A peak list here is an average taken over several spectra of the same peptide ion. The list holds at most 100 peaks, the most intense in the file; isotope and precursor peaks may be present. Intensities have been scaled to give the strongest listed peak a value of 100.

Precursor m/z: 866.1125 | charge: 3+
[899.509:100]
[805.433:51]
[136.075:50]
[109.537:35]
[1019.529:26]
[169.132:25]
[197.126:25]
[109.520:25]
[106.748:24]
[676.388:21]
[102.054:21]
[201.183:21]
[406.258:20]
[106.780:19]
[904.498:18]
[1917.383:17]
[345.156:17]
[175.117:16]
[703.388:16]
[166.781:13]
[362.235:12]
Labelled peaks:
y1 +R: 175.12
y6: 703.39
y8 +PV: 899.51
b1 +(+304.21)-T: 406.26
b4 +VGN: 676.39
b5 +E: 805.43
b6 +V: 904.50
b7 +D: 1019.53
int. VP-CO: 169.13
int. VP: 197.13
int. IC(+57.02)A: 345.16
imm. E: 102.05
imm. Y: 136.08
Hits:
1. (+304.21)-TVGNEVDEETGYVPVIC(+57.02)AIAR, 90%
Chemical formula: C105[13C]7H182N29[15N]O38S | Theoretical neutral mass: 2595.3157 Da | Cleavages seen: 8 of 20

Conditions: The sample comes from Arabidopsis thaliana. The peptide ions were fragmented by HCD.